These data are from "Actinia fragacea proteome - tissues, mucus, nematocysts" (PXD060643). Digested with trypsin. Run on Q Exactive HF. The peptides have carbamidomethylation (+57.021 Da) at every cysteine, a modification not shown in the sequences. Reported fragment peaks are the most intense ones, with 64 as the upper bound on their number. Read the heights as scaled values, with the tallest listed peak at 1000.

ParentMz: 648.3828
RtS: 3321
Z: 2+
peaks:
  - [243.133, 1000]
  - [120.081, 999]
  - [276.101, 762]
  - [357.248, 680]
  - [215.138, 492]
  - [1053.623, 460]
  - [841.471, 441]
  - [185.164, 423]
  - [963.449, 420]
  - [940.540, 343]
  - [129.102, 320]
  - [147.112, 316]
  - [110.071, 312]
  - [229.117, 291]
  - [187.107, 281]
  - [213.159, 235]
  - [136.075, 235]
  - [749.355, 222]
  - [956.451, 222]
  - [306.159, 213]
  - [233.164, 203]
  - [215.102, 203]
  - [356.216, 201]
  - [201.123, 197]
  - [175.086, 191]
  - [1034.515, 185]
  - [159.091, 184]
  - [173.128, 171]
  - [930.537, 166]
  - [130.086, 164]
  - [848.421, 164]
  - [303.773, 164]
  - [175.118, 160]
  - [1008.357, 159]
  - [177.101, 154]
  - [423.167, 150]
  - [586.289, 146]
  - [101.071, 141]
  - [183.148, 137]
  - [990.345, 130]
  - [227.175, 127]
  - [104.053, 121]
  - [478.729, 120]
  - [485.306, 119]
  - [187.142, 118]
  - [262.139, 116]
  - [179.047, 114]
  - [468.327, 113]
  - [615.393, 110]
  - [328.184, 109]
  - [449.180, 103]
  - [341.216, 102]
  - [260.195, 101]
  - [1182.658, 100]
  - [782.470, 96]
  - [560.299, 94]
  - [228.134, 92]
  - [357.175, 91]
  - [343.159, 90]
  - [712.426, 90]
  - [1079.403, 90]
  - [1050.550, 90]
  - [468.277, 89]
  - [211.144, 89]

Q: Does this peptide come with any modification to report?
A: Negative.

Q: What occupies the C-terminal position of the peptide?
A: Residue: lysine (K).

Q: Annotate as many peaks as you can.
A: {"147.112": "y1", "260.195": "y2", "357.248": "y3", "485.306": "y4", "712.426": "y6", "841.471": "y7", "940.540": "y8", "1053.623": "y9", "1182.658": "y10", "243.133": "b2", "356.216": "b3", "129.102": "y1-H2O", "130.086": "y1-NH3", "468.277": "y4-NH3", "215.138": "a2", "343.159": "int. VEN", "357.175": "int. ENL", "101.071": "immonium Q"}

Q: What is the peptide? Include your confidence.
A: LELVENLQPLK
ID confidence: 99%
Next best: none

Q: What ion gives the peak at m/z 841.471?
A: The signal at m/z 841.471 is annotated y7: the last 7 residues (ENLQPLK), charge 1+.

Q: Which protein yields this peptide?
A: Uncharacterized protein LOC116298219 isoform X1 (LOC116298219, A0A6P8IAZ5, Actinia tenebrosa), residues 21 to 31.

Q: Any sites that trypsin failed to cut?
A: Missed cleavages: none.